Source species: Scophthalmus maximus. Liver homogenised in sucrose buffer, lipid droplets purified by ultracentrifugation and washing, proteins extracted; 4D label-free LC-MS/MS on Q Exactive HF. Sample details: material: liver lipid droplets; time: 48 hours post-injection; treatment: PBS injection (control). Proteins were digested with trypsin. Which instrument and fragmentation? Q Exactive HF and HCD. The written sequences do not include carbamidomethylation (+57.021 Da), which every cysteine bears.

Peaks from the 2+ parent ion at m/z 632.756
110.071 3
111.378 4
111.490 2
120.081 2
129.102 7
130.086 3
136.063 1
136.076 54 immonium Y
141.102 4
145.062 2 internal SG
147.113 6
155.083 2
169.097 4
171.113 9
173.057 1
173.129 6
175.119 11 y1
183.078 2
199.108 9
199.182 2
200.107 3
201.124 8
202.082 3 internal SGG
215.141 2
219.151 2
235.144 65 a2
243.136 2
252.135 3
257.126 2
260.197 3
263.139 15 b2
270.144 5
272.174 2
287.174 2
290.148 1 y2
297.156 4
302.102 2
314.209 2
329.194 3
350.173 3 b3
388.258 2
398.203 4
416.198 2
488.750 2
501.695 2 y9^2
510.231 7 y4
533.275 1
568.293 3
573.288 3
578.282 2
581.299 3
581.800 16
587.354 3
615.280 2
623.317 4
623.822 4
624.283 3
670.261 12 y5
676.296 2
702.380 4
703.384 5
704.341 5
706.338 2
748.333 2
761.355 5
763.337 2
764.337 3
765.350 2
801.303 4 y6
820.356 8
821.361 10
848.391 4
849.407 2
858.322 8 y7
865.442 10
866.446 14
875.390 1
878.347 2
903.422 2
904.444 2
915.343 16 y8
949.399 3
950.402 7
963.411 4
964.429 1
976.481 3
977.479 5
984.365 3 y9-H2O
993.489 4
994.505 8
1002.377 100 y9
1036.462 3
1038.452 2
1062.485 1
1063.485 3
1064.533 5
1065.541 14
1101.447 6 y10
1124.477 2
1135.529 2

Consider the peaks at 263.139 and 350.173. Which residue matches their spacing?
Taking the difference yields 87.034, in agreement with serine (S), residue mass 87.032.

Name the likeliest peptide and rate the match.
#1 YVSGGMCGYDR	0.99
Probably mixed in: TPAQYDAQQLK, charge 2, m/z 631.83; its peaks: 147.113: y1 | 199.108: b2 | 260.197: y2 | 270.144: b3 | 388.258: y3 | 398.203: b4 | 587.354: y5 | 676.296: b6 | 702.380: y6 | 865.442: y7 | 875.390: b8 | 1064.533: y9